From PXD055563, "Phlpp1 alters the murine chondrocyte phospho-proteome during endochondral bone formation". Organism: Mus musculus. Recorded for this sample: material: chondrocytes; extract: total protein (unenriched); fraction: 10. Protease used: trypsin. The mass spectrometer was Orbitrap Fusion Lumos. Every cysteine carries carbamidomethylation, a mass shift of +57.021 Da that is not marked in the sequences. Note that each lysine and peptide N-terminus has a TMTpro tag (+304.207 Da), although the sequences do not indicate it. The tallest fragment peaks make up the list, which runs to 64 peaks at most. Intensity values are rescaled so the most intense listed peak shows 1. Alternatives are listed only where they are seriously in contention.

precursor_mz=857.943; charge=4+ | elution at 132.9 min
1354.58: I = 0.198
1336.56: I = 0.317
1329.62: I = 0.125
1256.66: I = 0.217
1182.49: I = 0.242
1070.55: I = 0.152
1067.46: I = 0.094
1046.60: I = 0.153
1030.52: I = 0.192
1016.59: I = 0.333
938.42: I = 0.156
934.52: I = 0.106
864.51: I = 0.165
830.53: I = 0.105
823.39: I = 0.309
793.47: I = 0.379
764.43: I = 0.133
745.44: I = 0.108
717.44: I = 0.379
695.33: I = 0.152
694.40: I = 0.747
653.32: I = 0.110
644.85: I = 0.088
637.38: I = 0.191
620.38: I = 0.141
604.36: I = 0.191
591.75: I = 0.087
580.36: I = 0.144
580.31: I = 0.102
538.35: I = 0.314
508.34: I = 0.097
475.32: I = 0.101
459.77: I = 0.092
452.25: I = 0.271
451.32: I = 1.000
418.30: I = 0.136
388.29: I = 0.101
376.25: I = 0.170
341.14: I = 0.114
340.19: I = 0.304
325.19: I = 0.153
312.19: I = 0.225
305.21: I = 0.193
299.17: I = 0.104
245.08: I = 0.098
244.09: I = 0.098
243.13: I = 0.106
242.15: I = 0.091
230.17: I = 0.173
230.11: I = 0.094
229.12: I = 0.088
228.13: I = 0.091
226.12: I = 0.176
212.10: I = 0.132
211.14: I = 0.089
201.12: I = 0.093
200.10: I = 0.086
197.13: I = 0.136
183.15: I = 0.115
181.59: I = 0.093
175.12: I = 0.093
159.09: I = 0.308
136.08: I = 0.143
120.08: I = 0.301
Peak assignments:
451.32	y1 +K
580.36	y2 +E
637.38	y3 +G
694.40	y4 +G
793.47	y5 +V
864.51	y6 +A
452.25	b1 +M(ox)
580.31	b2 +Q
695.33	b3 +D
823.39	b4 +Q
938.42	b5 +D
1067.46	b6 +E
1182.49	b7 +D
1354.58	b9 +AT
1336.56	b9-H2O
212.10	int(TQ-H2O)
228.13	int(NL)
230.11	int(TQ)
242.15	int(QL)
244.09	int(QD)
245.08	int(DE)
299.17	int(NLA)
159.09	immonium W
305.21	whole tag
Sequence: M(ox)QDQDEDATLTQLATAWVNLAVGGEK [firm, 99%]
Modified residues: oxidation on M1
Calculated mass: 3427.7426 Da
Explained intensity: 48%
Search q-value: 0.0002
From protein: Coatomer subunit epsilon (Cope, O89079)
Position in protein: 172-197
Organism: Mus musculus
Precursor neutral mass: 3427.743 Da